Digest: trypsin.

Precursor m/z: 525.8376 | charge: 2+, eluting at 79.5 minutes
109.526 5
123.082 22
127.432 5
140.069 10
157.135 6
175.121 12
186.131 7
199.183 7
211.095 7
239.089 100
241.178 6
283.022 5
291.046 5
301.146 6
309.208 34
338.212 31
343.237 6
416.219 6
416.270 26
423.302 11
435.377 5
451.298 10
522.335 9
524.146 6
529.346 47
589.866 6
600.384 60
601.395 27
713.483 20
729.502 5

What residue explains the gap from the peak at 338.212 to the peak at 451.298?
Delta = 113.086; match: leucine or isoleucine (L/I) (residue mass 113.084).

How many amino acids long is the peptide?
Peptide length = 9 residues.

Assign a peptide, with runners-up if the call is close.
[-17.0265]-QLLLALLQR, near certain

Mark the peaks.
y1	175.121
b3	338.212
y3	416.270
a4	423.302
b4	451.298
b5	522.335
y4	529.346
y5	600.384
y6	713.483

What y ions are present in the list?
y1, y3, y4, y5 and y6.

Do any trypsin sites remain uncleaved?
None were missed.

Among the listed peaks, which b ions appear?
b3, b4 and b5.

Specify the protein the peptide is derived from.
Serine/threonine-protein kinase ULK1 (Ulk1, O70405), residues 253 to 261.